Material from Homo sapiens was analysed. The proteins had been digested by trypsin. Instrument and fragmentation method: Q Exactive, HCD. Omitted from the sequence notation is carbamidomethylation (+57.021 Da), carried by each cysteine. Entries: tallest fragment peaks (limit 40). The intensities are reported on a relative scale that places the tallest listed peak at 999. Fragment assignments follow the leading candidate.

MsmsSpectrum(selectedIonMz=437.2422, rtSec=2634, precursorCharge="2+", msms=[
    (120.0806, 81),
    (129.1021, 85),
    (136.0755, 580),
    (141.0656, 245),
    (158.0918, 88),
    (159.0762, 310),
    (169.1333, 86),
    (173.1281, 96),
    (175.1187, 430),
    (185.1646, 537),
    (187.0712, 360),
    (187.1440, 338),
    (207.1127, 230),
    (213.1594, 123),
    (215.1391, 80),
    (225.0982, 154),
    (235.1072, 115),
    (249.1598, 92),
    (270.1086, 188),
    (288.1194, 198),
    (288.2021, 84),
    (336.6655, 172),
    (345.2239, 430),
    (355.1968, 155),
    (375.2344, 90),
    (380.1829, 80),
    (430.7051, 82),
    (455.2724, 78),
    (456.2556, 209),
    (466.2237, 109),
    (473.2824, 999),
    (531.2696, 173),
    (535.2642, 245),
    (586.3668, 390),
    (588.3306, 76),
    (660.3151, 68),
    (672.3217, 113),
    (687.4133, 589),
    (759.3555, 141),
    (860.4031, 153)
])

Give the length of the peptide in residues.
8 residues.

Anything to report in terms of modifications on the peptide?
No.

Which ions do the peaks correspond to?
158.0918 = y1-NH3+ | 159.0762 = a2+ | 175.1187 = y1+ | 187.0712 = b2+ | 187.1440 = int TI-CO | 215.1391 = int TI | 270.1086 = b3-H2O+ | 288.1194 = b3+ | 288.2021 = y2+ | 345.2239 = y3+ | 455.2724 = y4-H2O+ | 456.2556 = y4-NH3+ | 473.2824 = y4+ | 586.3668 = y5+ | 687.4133 = y6+

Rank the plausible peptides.
* GETIQGLR [very high]

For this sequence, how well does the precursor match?
m/z (calc) = 437.2431; error = -2.0 ppm.

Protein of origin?
Translation initiation factor eIF2B subunit alpha (EIF2B1, Q14232), residues 39 to 46.

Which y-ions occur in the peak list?
y1, y2, y3, y4, y5 and y6.